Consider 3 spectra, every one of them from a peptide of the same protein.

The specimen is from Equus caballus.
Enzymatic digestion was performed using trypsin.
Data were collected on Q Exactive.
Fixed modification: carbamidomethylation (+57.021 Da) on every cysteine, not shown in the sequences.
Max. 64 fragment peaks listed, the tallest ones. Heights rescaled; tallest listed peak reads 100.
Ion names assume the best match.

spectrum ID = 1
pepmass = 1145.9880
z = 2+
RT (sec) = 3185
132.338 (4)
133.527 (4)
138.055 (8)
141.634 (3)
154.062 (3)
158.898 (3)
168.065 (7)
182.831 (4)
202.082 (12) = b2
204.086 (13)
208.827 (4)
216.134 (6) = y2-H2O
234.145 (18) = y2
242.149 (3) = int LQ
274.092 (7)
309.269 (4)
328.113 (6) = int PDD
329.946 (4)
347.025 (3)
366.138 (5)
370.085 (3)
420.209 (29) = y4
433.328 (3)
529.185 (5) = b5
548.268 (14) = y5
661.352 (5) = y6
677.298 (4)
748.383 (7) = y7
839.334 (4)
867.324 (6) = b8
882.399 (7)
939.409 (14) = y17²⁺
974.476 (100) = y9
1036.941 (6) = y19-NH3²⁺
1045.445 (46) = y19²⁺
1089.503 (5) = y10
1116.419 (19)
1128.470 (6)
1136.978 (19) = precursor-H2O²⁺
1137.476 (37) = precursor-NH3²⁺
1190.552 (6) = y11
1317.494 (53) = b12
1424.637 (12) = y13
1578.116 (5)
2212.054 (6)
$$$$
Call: SNPDDSNHSFTDPESLQGESK (near certain)

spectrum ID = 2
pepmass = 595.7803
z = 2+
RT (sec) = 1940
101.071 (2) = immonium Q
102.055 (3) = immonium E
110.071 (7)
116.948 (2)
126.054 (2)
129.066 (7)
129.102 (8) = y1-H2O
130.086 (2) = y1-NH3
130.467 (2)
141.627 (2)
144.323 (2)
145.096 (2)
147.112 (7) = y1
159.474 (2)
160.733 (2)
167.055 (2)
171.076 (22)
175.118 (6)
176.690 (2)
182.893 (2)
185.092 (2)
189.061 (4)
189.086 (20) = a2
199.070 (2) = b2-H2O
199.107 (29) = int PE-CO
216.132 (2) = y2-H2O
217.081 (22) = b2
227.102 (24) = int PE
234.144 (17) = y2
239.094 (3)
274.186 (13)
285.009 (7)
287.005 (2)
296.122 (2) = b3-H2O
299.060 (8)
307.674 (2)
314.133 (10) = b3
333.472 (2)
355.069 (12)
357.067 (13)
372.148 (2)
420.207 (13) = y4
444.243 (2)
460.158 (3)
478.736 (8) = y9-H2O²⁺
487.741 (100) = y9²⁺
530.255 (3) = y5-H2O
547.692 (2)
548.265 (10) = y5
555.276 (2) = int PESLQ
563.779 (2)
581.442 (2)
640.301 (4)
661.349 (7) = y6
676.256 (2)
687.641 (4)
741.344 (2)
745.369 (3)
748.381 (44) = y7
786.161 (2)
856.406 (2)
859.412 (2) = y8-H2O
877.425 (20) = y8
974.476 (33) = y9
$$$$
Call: TDPESLQGESK (near certain)

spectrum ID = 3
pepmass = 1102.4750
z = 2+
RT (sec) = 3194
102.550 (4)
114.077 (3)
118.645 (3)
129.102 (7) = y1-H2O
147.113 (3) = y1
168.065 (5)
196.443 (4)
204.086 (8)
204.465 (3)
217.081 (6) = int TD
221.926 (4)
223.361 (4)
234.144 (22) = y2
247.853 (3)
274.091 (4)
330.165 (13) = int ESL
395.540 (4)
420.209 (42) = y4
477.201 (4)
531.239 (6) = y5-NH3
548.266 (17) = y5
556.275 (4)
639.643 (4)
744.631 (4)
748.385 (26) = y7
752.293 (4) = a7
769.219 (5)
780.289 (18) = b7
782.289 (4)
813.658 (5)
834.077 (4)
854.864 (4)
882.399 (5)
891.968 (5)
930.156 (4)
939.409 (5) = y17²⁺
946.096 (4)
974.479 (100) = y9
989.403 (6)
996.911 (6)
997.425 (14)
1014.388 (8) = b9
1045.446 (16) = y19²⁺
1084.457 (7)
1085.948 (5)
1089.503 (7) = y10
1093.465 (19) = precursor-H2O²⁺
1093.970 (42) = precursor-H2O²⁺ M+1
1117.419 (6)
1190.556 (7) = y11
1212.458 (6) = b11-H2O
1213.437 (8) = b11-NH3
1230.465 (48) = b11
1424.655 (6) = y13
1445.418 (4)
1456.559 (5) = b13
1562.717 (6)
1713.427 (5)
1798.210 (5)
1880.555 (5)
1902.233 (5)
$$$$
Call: NPDDSNHSFTDPESLQGESK (near certain)

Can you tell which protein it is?
Serpin family G member 1 (SERPING1, F7CZW9).

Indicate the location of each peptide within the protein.
SNPDDSNHSFTDPESLQGESK (115-135), NPDDSNHSFTDPESLQGESK (116-135), TDPESLQGESK (125-135).

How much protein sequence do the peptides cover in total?
They cover 21 of 568 residues (4%).